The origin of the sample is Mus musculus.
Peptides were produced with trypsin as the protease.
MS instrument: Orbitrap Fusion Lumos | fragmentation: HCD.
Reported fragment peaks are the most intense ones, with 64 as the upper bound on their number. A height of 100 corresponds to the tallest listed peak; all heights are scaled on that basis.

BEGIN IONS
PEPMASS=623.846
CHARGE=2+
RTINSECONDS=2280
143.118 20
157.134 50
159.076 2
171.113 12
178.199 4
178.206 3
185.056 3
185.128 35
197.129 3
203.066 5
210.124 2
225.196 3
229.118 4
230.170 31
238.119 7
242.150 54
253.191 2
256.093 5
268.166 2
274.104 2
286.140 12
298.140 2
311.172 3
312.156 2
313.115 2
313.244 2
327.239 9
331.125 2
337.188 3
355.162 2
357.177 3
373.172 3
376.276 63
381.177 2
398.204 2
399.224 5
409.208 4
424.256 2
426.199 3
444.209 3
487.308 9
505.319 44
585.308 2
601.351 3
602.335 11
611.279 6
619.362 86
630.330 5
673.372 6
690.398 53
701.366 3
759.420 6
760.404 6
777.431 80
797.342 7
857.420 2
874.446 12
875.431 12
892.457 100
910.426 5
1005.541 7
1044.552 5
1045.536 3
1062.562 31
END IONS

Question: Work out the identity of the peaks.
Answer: 376.276 (y1); 505.319 (y2); 619.362 (y3); 690.398 (y4); 777.431 (y5); 892.457 (y6); 1005.541 (y7); 1062.562 (y8); 185.128 (b2); 242.150 (b3); 487.308 (y2-18); 601.351 (y3-18); 602.335 (y3-17); 673.372 (y4-17); 759.420 (y5-18); 760.404 (y5-17); 874.446 (y6-18); 875.431 (y6-17); 1044.552 (y8-18); 1045.536 (y8-17); 157.134 (a2); 143.118 (internal LG-28); 159.076 (internal SA); 171.113 (internal LG); 185.056 (internal DS-18); 203.066 (internal DS); 229.118 (internal LD); 256.093 (internal DSA-18); 274.104 (internal DSA); 286.140 (internal GLD); 373.172 (internal GLDS); 399.224 (internal LGLD); 230.170 (whole tag)

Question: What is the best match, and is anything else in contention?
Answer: {"ALGLDSANEK[TMT6plex]": "99%"}